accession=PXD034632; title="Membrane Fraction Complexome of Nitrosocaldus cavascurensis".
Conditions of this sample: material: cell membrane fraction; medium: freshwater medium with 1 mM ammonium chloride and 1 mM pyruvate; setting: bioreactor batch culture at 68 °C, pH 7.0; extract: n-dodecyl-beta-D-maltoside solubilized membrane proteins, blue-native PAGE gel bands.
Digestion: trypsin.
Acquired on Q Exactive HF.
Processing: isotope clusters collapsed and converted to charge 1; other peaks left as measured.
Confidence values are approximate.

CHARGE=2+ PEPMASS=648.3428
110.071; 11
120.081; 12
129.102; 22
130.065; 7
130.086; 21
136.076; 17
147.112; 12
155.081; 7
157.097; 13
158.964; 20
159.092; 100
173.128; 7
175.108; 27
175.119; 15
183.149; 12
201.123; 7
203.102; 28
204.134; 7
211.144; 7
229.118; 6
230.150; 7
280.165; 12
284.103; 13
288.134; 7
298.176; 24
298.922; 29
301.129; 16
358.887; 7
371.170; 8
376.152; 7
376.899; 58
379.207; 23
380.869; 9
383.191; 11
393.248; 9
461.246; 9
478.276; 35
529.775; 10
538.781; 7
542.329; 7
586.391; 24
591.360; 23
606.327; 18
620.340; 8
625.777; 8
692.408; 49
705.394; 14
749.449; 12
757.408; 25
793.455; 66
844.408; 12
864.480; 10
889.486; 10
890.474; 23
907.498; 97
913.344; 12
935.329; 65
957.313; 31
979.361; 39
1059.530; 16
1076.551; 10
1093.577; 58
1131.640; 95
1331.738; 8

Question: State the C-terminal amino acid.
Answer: Arginine (R)

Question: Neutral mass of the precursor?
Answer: Applying (m/z − 1.00728) × 2 yields 1294.671 Da.

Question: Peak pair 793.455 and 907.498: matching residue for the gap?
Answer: Gap of 114.043 observed, consistent with residue mass 114.043 for asparagine (N).

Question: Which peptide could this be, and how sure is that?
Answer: TTWNTTIVGFR (very strong, 99%)

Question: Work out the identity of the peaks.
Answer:
175.119	y1
379.207	y3
478.276	y4
591.360	y5
692.408	y6
793.455	y7
907.498	y8
1093.577	y9
203.102	b2
461.246	y4-NH3
889.486	y8-H2O
890.474	y8-NH3
1076.551	y9-NH3
538.781	y9-NH3^2
371.170	b3-H2O
175.108	a2
129.102	internal VG-CO
157.097	internal VG
288.134	internal TW
301.129	internal WN
120.081	imm F
159.092	imm W

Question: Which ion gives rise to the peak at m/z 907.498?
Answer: Identity of m/z 907.498: y8 - the last 8 residues (NTTIVGFR), charge 1+.

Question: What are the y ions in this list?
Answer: y1, y3, y4, y5, y6, y7, y8 and y9.

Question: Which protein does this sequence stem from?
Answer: Uncharacterized protein (NCAV_1181, A0A2K5ARR9), residues 168 to 178.

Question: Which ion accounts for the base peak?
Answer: Assignment for m/z 159.092: imm W, i.e. the immonium ion of tryptophan.